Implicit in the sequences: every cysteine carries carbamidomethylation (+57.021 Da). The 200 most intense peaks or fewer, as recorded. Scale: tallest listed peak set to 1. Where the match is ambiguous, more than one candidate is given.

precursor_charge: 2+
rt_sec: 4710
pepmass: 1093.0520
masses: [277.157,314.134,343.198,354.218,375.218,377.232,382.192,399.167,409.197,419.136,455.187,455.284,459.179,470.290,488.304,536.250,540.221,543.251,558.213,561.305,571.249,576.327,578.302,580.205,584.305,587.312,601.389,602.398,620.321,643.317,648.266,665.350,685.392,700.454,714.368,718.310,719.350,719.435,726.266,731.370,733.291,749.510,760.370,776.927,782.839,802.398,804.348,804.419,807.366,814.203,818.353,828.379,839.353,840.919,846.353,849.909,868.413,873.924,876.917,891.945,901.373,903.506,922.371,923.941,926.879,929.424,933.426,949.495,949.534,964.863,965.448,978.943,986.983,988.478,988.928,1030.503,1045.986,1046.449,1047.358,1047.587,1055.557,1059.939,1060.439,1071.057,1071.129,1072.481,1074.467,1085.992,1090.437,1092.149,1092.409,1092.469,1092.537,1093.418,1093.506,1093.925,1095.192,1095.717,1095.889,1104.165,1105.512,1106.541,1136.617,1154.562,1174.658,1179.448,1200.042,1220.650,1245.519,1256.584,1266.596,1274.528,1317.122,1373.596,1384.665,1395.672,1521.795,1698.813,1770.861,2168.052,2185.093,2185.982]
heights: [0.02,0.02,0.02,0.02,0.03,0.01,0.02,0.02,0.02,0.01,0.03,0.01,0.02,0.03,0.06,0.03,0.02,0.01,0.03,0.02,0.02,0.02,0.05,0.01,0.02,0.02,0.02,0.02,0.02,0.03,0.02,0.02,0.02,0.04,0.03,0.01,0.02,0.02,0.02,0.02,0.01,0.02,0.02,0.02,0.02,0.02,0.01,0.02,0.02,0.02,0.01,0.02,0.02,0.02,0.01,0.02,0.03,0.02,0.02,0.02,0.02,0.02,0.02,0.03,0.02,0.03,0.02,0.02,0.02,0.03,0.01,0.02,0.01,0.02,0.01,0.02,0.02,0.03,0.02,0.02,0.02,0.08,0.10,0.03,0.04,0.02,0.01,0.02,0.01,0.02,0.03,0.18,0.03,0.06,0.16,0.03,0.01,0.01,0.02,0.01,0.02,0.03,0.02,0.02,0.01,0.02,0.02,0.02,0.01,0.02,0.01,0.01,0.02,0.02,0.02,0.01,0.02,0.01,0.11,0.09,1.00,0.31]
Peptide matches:
* LTSLYSGNESSTNMVILDIK	high, 90%
Modifications: none
Molecular formula: C94H157N23O34S
Mass error: -4.1 ppm
Matched intensity: 31%
Bonds covered: 7 of 19
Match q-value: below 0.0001
Precursor neutral mass: 2184.089 Da
Order not fixed by the main ion series: L1-L4, Y5-S6, G7-E9, S10-M14, D18-K20
Peak labels: y3 at 375.218 | y4-H2O at 470.290 | y4 at 488.304 | y5 at 601.389 | b6 at 665.350 | y6 at 700.454 | y16-H2O^2 at 876.917 | b9 at 965.448 | y11 at 1220.650 | y16 at 1770.861 | precursor at 2185.093

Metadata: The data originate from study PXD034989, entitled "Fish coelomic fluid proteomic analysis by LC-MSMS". The proteins were cleaved with trypsin. Spectrometer: timsTOF Pro.